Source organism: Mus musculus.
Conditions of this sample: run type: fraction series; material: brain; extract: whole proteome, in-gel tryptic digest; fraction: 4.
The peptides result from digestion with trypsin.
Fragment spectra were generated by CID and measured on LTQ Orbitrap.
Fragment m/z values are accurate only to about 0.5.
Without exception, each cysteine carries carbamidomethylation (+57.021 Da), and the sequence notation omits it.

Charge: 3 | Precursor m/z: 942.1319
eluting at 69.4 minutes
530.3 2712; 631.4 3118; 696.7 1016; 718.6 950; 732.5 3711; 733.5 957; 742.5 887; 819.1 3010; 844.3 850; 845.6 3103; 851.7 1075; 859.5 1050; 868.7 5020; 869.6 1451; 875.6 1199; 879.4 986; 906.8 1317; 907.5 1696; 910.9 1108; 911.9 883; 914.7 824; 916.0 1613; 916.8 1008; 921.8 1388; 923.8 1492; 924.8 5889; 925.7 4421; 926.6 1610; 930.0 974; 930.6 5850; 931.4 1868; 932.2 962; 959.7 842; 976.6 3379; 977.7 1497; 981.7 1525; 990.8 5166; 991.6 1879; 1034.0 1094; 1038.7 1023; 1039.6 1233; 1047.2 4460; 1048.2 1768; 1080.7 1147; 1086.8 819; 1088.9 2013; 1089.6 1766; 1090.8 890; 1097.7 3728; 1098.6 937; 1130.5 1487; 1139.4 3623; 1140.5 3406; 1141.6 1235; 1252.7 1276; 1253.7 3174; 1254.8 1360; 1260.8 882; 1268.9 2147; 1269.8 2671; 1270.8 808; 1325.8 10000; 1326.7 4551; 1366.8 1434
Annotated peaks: 530.3 = y4, 631.4 = y5 +T, 732.5 = y6 +T, 845.6 = y7 +L, 976.6 = y8 +M, 1089.6 = y9 +I, 819.1 = b15(2+), 868.7 = b16(2+) +V, 924.8 = b17(2+) +I, 990.8 = b18(2+) +M, 1047.2 = b19(2+) +L, 1097.7 = b20(2+) +T, 1325.8 = b24(2+), 859.5 = b16-H2O(2+), 916.0 = b17-H2O(2+), 733.5 = y6+i, 977.7 = y8+i, 1090.8 = y9+i
Candidate: VGYLAASQCFHEGTDVIMLTTNQIR
Confidence: 90%
Modified residues: only the fixed ones; Molecular formula: C122H194N34O39S2; Error: +1.9 ppm; Backbone bonds with an ion: 8 of 24; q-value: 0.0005; Source protein: AP-3 complex subunit delta-1 (Ap3d1, O54774); Location: 93-117; Taxon: Mus musculus; Stretches of unproven order: V1-D15, N22-I24